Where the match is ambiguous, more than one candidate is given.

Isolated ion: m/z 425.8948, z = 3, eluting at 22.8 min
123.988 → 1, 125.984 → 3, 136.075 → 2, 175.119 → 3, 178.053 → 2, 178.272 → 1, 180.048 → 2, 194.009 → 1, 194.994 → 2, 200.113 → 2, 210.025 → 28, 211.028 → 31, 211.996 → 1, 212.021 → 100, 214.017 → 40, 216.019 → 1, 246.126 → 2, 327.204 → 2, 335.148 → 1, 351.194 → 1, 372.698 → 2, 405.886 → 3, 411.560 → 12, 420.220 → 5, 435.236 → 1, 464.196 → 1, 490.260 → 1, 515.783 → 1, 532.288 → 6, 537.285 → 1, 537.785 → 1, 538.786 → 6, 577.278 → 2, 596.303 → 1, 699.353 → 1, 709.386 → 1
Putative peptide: (+43.01)-RPQYRPPYR, probability 0.35
Peak assignments: 136.075 [immonium Y]; 175.119 [y1]; 200.113 [b1]; 372.698 [b5 2+]; 420.220 [parent-NH3 3+]; 435.236 [y3]; 490.260 [y7 2+]; 532.288 [y4]; 538.786 [y8 2+]

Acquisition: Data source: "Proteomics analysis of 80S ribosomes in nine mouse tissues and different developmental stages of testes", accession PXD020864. The analysed material came from Mus musculus. Digestion of the proteins employed trypsin. Acquisition: HCD on Orbitrap Fusion Lumos.